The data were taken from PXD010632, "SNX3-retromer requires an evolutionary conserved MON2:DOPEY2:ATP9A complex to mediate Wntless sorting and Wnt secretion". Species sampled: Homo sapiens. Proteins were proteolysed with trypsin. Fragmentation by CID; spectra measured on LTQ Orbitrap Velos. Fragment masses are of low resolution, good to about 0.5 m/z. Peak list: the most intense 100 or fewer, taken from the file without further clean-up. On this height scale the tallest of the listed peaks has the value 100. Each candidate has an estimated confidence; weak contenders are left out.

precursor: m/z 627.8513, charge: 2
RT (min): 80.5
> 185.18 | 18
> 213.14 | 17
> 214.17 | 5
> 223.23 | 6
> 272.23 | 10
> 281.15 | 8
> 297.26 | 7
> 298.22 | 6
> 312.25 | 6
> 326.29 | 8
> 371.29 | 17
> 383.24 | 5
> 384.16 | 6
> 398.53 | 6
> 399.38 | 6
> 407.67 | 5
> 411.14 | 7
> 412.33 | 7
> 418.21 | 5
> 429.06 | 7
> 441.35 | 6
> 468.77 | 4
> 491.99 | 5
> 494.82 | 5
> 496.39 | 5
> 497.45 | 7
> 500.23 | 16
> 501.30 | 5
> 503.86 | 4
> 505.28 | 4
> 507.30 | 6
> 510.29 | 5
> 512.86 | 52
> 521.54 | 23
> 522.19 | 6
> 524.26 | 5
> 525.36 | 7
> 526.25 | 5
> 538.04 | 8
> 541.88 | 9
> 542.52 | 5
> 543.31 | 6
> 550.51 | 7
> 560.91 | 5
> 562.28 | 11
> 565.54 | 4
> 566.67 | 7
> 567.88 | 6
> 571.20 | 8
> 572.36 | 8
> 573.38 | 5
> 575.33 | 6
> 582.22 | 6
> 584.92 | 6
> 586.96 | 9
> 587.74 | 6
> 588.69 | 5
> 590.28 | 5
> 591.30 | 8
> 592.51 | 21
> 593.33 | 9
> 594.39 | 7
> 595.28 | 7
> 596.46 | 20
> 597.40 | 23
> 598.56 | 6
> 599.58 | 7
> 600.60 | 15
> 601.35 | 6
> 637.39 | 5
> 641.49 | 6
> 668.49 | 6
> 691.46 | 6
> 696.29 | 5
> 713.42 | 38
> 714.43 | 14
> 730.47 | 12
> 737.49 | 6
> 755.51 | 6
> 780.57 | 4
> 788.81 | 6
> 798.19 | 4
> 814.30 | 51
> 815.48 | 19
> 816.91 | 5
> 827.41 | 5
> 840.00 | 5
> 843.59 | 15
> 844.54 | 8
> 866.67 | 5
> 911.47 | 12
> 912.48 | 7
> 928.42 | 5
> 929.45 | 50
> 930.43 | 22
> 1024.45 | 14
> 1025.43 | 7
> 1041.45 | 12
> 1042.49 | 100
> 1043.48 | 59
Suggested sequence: LVLDTVNEVSR(+10.01)
Reliability: near certain
PTMs: a heavy SILAC label on R11
Monoisotopic mass: 1253.6855 Da
Error: +2.0 ppm
Precursor neutral mass: 1253.688 Da
Order not shown by the fragments: L1-V2, S10-R11
Peak identities:
* 272.23 = y2
* 371.29 = y3
* 500.23 = y4
* 713.42 = y6
* 814.30 = y7
* 929.45 = y8
* 1042.49 = y9
* 213.14 = b2
* 326.29 = b3
* 441.35 = b4
* 641.49 = b6
* 755.51 = b7
* 911.47 = y8-H2O
* 1024.45 = y9-H2O
* 512.86 = y9-H2O++
* 562.28 = y10-H2O++
* 524.26 = b5-H2O
* 737.49 = b7-H2O
* 185.18 = a2 or y1
* 501.30 = y4 13C
* 714.43 = y6 13C
* 815.48 = y7 13C
* 930.43 = y8 13C
* 1043.48 = y9 13C